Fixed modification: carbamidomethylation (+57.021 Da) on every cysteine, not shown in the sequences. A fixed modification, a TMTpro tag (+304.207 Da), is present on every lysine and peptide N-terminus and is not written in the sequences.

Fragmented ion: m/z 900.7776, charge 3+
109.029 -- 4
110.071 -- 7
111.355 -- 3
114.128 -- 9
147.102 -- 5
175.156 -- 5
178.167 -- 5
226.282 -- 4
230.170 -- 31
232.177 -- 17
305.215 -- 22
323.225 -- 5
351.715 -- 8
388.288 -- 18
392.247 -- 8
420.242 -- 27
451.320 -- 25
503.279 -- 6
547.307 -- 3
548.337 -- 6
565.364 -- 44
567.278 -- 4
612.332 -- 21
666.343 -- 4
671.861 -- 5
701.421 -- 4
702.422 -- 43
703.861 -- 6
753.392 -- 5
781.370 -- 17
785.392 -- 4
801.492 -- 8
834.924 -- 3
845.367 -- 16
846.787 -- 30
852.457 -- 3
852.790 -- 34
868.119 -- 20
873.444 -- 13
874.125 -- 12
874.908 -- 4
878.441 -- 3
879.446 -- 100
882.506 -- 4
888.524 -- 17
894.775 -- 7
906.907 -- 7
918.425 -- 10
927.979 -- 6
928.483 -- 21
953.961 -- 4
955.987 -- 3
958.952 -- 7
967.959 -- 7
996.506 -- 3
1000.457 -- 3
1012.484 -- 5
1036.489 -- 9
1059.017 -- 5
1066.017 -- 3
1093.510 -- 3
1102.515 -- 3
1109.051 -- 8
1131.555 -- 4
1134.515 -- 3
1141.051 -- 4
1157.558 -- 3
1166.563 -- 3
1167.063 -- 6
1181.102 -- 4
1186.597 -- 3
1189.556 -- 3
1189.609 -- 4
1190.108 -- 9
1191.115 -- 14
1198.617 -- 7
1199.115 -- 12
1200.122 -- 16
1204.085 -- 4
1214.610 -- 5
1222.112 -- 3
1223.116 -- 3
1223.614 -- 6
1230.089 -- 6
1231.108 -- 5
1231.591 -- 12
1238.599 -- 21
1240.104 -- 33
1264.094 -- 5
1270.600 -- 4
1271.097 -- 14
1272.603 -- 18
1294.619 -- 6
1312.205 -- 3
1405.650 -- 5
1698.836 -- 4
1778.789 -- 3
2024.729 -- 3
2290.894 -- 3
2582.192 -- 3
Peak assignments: y1 +K = 451.320; y2 +N = 565.364; y3 +H = 702.422; y3++ = 351.715; y4 +V = 801.492; y5 +S = 888.524; y6 +Y[+79.9663] = 1131.555; y7 +Y = 1294.619; y9++ +KE = 928.483; y12++ +M[+15.9949]YD = 1141.051; b1 +D = 420.242; b2 +M[+15.9949] = 567.278; b4 +YD = 845.367; b6++ +KE = 703.861; b7++ +Y = 785.392; b8++ +Y[+79.9663] = 906.907; y2-NH3 = 548.337; y8-H2O = 1405.650; y11-NH3++ = 1059.017; y12-CH4SO++ = 1109.051; b2-CH4SO = 503.279; b3-CH4SO = 666.343; b4-CH4SO = 781.370; a1 = 392.247; precursor-H3PO4+++ = 868.119; precursor-CH4SO+++ = 879.446; precursor-H2O+++ = 894.775; H immonium = 110.071; cleaved tag = 305.215
Possible peptides:
* DM[+15.9949]YDKEYY[+79.9663]SVHNK (near certain)
Formula: C99[13C]21H182N21[15N]6O38PS; Error: -0.5 ppm; Intensity explained: 45%; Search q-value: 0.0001; From protein: Hepatocyte growth factor receptor (MET, P08581); Location: 1228-1240; Organism: Homo sapiens; Measured neutral mass: 2699.311 Da

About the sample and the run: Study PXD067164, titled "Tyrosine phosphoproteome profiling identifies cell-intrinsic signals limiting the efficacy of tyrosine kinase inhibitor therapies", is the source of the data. The sample is from Homo sapiens. Sample details: material: cultured cancer cells; medium: RPMI-1640 with 10% FBS; extract: phosphotyrosine peptide immunoprecipitation then Fe-NTA enrichment. Enzyme: trypsin. Fragmentation was carried out by HCD, with Orbitrap Exploris 480 as the instrument.